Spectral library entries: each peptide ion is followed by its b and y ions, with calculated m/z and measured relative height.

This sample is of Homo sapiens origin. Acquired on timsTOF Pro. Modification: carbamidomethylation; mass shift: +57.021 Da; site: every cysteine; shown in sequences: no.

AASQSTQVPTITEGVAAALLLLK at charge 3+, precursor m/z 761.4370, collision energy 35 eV
373.281,0.85 <y3>
445.204,0.57 <b5>
486.365,0.93 <y4>
599.449,0.19 <y5>
670.486,1.00 <y6>
674.310,0.42 <b7>
741.523,0.88 <y7>
755.466,0.45 <y15 2+>
773.379,0.75 <b8>
812.560,0.76 <y8>
911.629,0.08 <y9>
968.650,0.53 <y10>
971.479,0.82 <b10>
1198.741,0.41 <y12>
1371.675,0.63 <b14>

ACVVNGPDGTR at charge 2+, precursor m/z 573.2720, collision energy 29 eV
601.276,0.44 <b6>
602.289,0.21 <y6>
716.332,0.53 <y7>
813.356,1.00 <b8>
870.377,0.63 <b9>
971.425,0.29 <b10>

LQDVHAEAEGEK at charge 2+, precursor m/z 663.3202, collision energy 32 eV
333.177,0.39 <y3>
357.177,1.00 <b3>
533.257,0.20 <y5>
664.341,0.57 <b6>
733.336,0.43 <y7>
793.384,0.41 <b7>
864.421,0.24 <b8>
870.395,0.61 <y8>
969.464,0.64 <y9>

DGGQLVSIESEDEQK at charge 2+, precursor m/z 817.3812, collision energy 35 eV
358.136,1.00 <b4>
404.214,0.71 <y3>
471.220,0.49 <b5>
519.241,0.46 <y4>
570.288,0.77 <b6>
648.284,0.37 <y5>
657.320,0.47 <b7>
735.316,0.34 <y6>
864.358,0.63 <y7>
899.447,0.36 <b9>
986.479,0.44 <b10>
1064.474,0.37 <y9>
1163.543,0.47 <y10>

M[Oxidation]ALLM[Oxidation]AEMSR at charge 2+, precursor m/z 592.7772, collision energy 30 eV
332.164,0.50 <b3>
592.283,0.50 <b5>
593.271,1.00 <y5>
740.307,0.49 <y6>
853.391,0.82 <y7>
923.404,0.47 <b8>
966.475,0.47 <y8>
1037.512,0.49 <y9>

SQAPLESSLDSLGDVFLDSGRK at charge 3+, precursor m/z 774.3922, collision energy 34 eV
216.098,0.81 <b2>
287.135,0.41 <b3>
384.188,0.40 <b4>
411.727,0.56 <y7 2+>
447.267,0.44 <y4>
497.272,0.34 <b5>
547.285,1.00 <y10 2+>
562.294,0.33 <y5>
603.828,0.57 <y11 2+>
626.314,0.44 <b6>
675.378,0.25 <y6>
761.399,0.78 <y14 2+>
804.915,0.49 <y15 2+>
822.447,0.49 <y7>
848.431,0.73 <y16 2+>
912.952,0.41 <y17 2+>
913.463,0.34 <b9>
921.515,0.24 <y8>
969.494,0.51 <y18 2+>
1018.021,0.89 <y19 2+>
1028.490,0.30 <b10>
1036.542,0.26 <y9>
1053.539,0.70 <y20 2+>
1093.564,0.26 <y10>
1115.521,0.21 <b11>
1206.648,0.29 <y11>
1293.680,0.26 <y12>
1408.707,0.21 <y13>
1608.823,0.05 <y15>

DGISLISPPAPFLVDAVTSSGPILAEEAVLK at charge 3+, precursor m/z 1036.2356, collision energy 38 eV
599.340,0.79 <b6>
613.853,0.78 <y12 2+>
686.372,0.66 <b7>
688.388,0.62 <y6>
783.425,1.00 <b8>
850.459,0.48 <y17 2+>
872.509,0.39 <y8>
951.515,0.53 <b10>
1082.646,0.21 <y10>
1139.667,0.06 <y11>
1211.167,0.06 <y24 2+>
1313.731,0.22 <y13>
1513.847,0.29 <y15>
1593.852,0.42 <b16>

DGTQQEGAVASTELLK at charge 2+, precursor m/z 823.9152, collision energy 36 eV
402.162,0.37 <b4>
603.371,0.85 <y5>
659.263,0.32 <b6>
690.403,0.91 <y6>
761.440,0.39 <y7>
787.322,0.33 <b8>
860.509,0.08 <y8>
886.390,0.68 <b9>
931.546,0.62 <y9>
957.427,0.63 <b10>
988.567,0.57 <y10>
1117.610,1.00 <y11>
1245.668,0.26 <y12>

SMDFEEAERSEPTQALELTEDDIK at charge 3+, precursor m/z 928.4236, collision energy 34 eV
481.175,0.64 <b4>
619.293,0.57 <y5>
656.262,0.78 <b11 2+>
688.351,0.98 <y12 2+>
720.341,0.60 <y6>
736.878,1.00 <y13 2+>
739.260,0.49 <b6>
819.341,0.39 <b14 2+>
833.425,0.58 <y7>
854.860,0.47 <b15 2+>
962.468,0.69 <y8>
1032.465,0.77 <b18 2+>
1095.441,0.49 <b9>
1146.589,0.52 <y10>
1152.048,0.39 <y20 2+>